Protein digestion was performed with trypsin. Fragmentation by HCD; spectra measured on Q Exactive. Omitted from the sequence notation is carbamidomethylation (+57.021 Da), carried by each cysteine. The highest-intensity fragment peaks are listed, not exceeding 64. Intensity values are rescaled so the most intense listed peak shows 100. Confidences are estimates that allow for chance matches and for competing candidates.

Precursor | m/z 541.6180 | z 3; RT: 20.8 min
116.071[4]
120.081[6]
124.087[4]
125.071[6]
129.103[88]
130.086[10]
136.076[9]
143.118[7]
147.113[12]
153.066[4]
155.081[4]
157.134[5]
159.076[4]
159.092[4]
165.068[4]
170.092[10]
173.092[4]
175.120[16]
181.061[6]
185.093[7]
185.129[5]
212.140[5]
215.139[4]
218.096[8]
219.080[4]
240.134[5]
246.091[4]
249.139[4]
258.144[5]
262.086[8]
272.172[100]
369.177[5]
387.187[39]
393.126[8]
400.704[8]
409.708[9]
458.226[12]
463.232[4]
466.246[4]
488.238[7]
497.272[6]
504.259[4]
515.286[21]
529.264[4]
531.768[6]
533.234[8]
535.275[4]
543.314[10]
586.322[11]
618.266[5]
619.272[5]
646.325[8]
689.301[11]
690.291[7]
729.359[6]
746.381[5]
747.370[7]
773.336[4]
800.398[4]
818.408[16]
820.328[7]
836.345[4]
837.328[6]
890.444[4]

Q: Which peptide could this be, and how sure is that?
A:
1. EKEKTAMLVHHSGR, probability 0.98

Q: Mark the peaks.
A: 175.120 = y1+, 185.093 = b3-H2O++, 240.134 = b2-H2O+, 249.139 = b4-H2O++, 258.144 = b2+, 369.177 = b3-H2O+, 387.187 = b3+, 400.704 = b7-H2O++, 409.708 = b7++, 466.246 = b8++, 497.272 = b4-H2O+, 504.259 = y9++, 515.286 = b4+, 800.398 = b7-H2O+, 818.408 = b7+

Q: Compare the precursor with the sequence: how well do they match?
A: From the calculated m/z, 541.6192, an error of -2.3 ppm follows.

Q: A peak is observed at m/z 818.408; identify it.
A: For m/z 818.408, the assignment is b7+: the first 7 residues (EKEKTAM), charge 1+.

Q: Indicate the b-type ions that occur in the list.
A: b2, b3, b4, b7 and b8.